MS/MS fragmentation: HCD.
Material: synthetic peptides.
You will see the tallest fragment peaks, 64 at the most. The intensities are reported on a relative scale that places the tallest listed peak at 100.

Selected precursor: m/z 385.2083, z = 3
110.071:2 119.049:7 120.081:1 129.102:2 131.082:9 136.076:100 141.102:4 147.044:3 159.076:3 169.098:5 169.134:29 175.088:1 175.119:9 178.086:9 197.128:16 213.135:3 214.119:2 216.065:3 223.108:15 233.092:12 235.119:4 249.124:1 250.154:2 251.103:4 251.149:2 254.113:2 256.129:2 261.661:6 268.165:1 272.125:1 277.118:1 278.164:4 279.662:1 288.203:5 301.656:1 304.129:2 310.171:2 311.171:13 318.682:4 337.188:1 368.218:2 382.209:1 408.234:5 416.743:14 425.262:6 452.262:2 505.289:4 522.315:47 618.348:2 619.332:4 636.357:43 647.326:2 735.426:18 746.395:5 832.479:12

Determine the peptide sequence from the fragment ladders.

Precursor (3+) at m/z 385.2083: neutral mass 1152.603 Da.

y series | from C-terminus | start H2O + H+ (19.018):
y1 175.119: +156.101 = R
y2 288.203: +113.084 = L/I
y3 425.262: +137.059 = H
y4 522.315: +97.053 = P
y5 636.357: +114.042 = N
y6 735.426: +99.069 = V
y7 832.479: +97.053 = P
Mass difference, last y ion to MH+: 321.13 = an unresolved gap

Combined: {321.13}PVNPHLR. These steps give only the mass of each gap. I and L are not distinguished.

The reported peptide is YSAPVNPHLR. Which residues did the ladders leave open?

YSA weighs 321.132, for the gap of 321.13.
The peptide's calculated mass is 1152.604 Da.

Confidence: almost certain
Marked peaks: 175.119 = y1, 288.203 = y2, 425.262 = y3, 213.135 = y3 2+, 522.315 = y4, 261.661 = y4 2+, 636.357 = y5, 318.682 = y5 2+, 735.426 = y6, 368.218 = y6 2+, 832.479 = y7, 416.743 = y7 2+, 278.164 = y7 3+, 452.262 = y8 2+, 251.103 = b2, 408.234 = y3-NH3, 505.289 = y4-NH3, 619.332 = y5-NH3, 310.171 = y5-NH3 2+, 233.092 = b2-H2O, 304.129 = b3-H2O, 223.108 = a2, 131.082 = int(SA-CO), 141.102 = int(AP-CO), 159.076 = int(SA), 169.098 = int(AP), 169.134 = int(PV-CO), 197.128 = int(PV), 214.119 = int(VN), 235.119 = int(PH), 251.149 = int(HL), 256.129 = int(SAP), 268.165 = int(APV), 311.171 = int(PVN), 382.209 = int(APVN), 110.071 = imm. H, 136.076 = imm. Y